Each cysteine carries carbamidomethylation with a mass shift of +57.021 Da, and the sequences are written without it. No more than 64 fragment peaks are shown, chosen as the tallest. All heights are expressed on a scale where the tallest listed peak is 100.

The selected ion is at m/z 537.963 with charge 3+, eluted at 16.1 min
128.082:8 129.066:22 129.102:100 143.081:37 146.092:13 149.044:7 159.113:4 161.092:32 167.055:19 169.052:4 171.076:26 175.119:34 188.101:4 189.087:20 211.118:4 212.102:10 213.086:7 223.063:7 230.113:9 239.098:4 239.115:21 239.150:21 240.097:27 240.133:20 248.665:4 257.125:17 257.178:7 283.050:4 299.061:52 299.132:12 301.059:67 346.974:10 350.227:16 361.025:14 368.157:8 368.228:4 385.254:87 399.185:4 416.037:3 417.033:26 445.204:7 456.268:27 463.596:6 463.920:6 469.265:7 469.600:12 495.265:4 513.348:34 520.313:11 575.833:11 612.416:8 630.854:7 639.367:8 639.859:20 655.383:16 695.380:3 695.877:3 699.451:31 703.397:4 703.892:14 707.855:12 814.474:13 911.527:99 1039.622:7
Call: STQQQKPDSVKPLR
Confidence in the match: 0.99
Formula: C68H118N22O23; Cleavages seen: 10 of 13; Source protein: Proliferation marker protein Ki-67 (Mki67, E9PVX6); Position in protein: 2886-2899; Organism: Mus musculus; Observed mass: 1610.867 Da
Fragment assignments:
  161.092 a2
  171.076 b2-H2O
  175.119 y1
  189.087 b2
  212.102 TQ-H2O internal
  213.086 PD internal
  230.113 TQ internal
  248.665 y4-NH3 2+
  257.125 QQ internal
  257.178 y4 2+
  299.132 b3-H2O
  350.227 y6 2+
  368.228 y3-NH3
  385.254 y3
  399.185 PDSV internal
  445.204 b4
  456.268 y8 2+
  513.348 y4
  520.313 y9 2+
  575.833 y10-NH3 2+
  612.416 y5
  639.367 y11-H2O 2+
  639.859 y11-NH3 2+
  699.451 y6
  703.397 y12-H2O 2+
  703.892 y12-NH3 2+
  814.474 y7
  911.527 y8
  1039.622 y9

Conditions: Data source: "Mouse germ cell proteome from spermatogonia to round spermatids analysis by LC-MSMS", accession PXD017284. Organism(s): Mus musculus. Sample conditions: material: male germ cells; fraction: fraction 4. Protease for the digest: trypsin. The spectra come from Q Exactive HF, and fragmentation was by HCD.